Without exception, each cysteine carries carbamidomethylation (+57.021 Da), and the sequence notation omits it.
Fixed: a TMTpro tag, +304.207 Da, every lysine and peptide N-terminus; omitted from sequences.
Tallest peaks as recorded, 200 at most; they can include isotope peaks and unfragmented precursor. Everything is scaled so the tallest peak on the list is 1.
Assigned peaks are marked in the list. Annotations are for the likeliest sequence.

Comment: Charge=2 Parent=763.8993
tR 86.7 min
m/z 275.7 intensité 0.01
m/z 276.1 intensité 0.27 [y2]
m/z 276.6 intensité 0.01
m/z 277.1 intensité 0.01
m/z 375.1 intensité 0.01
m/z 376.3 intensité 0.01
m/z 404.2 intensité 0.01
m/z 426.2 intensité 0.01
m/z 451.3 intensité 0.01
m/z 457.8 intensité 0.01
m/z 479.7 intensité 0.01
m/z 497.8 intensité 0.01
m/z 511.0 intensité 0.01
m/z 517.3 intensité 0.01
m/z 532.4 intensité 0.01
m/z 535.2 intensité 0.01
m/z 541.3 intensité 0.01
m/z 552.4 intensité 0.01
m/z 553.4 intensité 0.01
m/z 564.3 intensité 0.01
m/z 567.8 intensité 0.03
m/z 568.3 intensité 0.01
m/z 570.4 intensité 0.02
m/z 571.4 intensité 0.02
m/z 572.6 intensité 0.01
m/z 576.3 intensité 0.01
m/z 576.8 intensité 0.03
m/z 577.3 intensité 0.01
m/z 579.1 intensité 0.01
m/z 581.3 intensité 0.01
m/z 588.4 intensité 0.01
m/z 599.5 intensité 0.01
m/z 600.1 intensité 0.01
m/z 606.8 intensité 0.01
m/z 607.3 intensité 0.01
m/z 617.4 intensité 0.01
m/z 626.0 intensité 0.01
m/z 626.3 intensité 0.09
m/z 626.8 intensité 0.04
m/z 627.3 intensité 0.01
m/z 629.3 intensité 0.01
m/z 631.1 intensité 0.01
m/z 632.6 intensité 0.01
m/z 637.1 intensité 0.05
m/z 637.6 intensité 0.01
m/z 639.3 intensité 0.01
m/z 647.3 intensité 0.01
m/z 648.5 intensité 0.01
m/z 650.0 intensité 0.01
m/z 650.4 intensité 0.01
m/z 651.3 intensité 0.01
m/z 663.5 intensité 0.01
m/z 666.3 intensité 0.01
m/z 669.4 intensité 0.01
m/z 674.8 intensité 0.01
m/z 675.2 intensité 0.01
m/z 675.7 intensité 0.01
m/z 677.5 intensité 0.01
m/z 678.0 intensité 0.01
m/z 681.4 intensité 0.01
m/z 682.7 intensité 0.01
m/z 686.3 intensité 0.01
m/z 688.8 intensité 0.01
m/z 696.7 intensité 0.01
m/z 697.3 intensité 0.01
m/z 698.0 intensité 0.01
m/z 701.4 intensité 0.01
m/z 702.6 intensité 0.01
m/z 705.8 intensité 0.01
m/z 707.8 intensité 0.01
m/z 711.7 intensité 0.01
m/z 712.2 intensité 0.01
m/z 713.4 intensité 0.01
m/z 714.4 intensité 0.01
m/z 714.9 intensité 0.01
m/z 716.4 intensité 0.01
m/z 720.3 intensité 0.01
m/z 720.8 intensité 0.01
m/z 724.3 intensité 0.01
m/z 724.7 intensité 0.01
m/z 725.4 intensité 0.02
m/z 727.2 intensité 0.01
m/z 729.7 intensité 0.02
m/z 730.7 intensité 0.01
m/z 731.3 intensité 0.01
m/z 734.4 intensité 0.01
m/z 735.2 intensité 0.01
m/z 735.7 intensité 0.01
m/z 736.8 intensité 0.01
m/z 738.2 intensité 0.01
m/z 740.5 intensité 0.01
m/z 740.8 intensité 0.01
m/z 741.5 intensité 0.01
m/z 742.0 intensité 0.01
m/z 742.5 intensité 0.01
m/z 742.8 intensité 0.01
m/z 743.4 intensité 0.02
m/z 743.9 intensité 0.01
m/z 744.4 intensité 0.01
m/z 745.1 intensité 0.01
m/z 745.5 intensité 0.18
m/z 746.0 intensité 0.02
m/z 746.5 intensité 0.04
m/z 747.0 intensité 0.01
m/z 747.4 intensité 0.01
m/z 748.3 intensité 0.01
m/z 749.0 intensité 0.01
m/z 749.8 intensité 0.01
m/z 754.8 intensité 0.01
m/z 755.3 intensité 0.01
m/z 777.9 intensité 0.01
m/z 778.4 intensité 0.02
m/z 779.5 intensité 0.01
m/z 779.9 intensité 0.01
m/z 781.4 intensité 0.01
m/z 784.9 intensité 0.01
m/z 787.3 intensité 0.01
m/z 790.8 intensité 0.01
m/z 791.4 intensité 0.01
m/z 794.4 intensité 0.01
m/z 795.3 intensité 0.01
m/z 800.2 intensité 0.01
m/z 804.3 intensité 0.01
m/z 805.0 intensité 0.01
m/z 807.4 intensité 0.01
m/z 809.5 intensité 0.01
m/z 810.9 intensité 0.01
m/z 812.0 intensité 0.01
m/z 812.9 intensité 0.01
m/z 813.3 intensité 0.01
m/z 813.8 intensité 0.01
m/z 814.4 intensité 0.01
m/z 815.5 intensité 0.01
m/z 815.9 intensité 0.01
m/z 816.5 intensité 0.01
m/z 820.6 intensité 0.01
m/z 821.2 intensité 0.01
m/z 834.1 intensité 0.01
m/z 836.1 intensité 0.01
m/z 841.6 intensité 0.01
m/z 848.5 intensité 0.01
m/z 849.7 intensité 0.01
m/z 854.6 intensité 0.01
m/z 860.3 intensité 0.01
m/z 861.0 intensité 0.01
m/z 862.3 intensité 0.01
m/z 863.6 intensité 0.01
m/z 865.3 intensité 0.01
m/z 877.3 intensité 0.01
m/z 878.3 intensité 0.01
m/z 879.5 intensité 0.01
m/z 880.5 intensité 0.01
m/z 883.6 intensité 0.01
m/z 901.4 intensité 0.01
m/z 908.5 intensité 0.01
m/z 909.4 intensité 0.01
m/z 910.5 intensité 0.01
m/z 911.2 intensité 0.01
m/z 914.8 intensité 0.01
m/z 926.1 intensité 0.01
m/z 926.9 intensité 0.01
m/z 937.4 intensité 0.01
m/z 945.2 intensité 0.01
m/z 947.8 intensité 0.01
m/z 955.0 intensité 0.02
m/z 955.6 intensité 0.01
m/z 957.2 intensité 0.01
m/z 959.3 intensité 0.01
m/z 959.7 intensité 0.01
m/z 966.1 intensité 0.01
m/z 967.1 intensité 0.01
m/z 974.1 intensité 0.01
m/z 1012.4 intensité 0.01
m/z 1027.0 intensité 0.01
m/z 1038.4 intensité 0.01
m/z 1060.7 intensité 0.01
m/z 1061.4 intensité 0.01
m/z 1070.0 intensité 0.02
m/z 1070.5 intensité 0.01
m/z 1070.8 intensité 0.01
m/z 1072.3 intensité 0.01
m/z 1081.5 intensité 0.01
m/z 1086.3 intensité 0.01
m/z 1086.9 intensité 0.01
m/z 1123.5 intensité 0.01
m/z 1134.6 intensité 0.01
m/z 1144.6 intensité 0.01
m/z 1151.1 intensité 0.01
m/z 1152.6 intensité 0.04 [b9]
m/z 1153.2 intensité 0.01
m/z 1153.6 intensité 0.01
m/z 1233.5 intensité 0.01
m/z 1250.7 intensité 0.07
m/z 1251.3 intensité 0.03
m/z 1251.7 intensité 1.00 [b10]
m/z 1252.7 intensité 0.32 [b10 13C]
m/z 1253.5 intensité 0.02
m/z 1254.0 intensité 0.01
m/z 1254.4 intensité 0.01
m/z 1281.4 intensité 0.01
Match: VFVGATDSAVPC
Estimated confidence: 80%
Neutral mass: 1525.784 Da

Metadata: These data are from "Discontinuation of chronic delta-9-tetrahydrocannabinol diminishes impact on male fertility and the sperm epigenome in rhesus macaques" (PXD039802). The material is from Macaca mulatta. Proteolytic enzyme: trypsin. Instrument: Orbitrap Fusion. Low-resolution MS/MS; allow 0.5 m/z on fragment masses.